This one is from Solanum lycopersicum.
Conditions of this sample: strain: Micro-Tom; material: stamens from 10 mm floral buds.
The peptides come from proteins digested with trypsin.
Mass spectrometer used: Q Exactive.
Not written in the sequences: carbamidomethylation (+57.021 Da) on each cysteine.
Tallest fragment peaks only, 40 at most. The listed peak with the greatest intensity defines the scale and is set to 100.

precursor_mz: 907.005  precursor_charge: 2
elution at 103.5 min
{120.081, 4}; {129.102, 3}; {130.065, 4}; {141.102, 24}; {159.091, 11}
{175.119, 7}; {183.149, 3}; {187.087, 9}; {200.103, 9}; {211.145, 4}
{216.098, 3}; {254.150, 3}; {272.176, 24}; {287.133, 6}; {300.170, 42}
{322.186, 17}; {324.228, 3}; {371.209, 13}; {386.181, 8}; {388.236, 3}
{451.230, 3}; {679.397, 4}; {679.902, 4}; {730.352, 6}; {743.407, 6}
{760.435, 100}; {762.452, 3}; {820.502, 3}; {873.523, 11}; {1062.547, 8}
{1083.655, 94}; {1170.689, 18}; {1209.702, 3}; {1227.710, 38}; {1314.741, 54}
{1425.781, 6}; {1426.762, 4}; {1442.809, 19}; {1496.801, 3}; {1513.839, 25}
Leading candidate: LWAQSGSPLIPLVEFR
Conf.: 99%
Chemical formula: C86H133N21O22; Share of listed intensity explained: 88%; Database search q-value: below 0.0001; Protein: UspA domain-containing protein (LOC101264358, A0A3Q7HYR0); Position in protein: 52-67; Neutral mass: 1811.995 Da; Order taken from the database: L1-W2, P8-L9, P11-V13
Peaks accounted for: immonium F 120.081, immonium W 159.091, y1 175.119, internal PL-CO 183.149, internal AQ 200.103, internal PL 211.145, internal QS 216.098, a2 272.176, internal AQS 287.133, b2 300.170, y2 322.186, internal PLI 324.228, b3 371.209, internal WAQ 386.181, y3 451.230, b7 730.352, y6-NH3 743.407, y6 760.435, y7 873.523, y9 1083.655, y10 1170.689, y11-H2O 1209.702, y11 1227.710, y12 1314.741, y13-NH3 1425.781, y13 1442.809, y14-NH3 1496.801, y14 1513.839